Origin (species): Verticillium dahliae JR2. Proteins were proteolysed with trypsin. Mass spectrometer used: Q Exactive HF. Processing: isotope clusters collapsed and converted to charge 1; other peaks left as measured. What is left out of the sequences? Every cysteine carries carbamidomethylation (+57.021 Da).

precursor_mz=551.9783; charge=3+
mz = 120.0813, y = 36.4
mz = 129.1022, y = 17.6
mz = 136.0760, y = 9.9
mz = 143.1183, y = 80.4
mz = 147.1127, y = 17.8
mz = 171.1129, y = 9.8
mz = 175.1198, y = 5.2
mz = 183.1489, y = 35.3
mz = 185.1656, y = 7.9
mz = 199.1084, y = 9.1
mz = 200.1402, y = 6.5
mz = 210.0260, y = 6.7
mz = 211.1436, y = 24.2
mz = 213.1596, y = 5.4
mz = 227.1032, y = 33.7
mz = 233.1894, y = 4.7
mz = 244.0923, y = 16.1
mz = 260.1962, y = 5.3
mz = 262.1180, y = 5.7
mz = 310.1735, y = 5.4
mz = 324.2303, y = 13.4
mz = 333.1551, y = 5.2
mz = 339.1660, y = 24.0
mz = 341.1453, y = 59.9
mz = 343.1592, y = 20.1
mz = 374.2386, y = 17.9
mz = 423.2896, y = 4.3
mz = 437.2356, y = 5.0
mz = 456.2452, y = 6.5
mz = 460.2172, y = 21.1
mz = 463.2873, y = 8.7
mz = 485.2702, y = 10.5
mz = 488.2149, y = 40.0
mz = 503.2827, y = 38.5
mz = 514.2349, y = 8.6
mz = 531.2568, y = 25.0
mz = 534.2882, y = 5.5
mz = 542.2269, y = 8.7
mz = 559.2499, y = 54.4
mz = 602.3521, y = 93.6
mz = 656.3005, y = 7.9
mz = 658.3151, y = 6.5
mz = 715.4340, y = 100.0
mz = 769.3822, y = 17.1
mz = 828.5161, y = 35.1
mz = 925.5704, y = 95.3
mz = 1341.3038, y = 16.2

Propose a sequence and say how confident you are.
#1 GLPENFAPLLVENIK (99%)

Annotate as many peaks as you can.
715.4340 [y6], 925.5704 [y8], 602.3521 [y5], 143.1183 [a2], 341.1453 [int. PEN], 559.2499 [int. PENFA], 488.2149 [int. PENF], 503.2827 [y4], 120.0813 [Imm-F], 183.1489 [int. LP-CO], 828.5161 [y7], 227.1032 [int. PE], 211.1436 [int. LP], 343.1592 [int. VEN], 374.2386 [y3], 147.1127 [y1], 129.1022 [y1-H2O], 244.0923 [int. EN], 324.2303 [int. PLL], 485.2702 [y4-H2O], 171.1129 [b2], 199.1084 [int. PE-CO], 463.2873 [y8++], 656.3005 [int. PENFAP], 185.1656 [int. LV-CO], 456.2452 [int. LVEN], 658.3151 [b6], 262.1180 [int. NF], 213.1596 [int. LV], 260.1962 [y2], 333.1551 [int. NFA]

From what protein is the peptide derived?
Probable electron transfer flavoprotein subunit alpha (VDGE_09044, A0A444S5G3), residues 100 to 114 (shared; other genes: 1).

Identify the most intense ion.
The peak at m/z 715.4340 is y6: the last 6 residues (LVENIK), charge 1+.

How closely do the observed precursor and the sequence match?
Compared with the calculated m/z (551.9785), the error amounts to -0.4 ppm.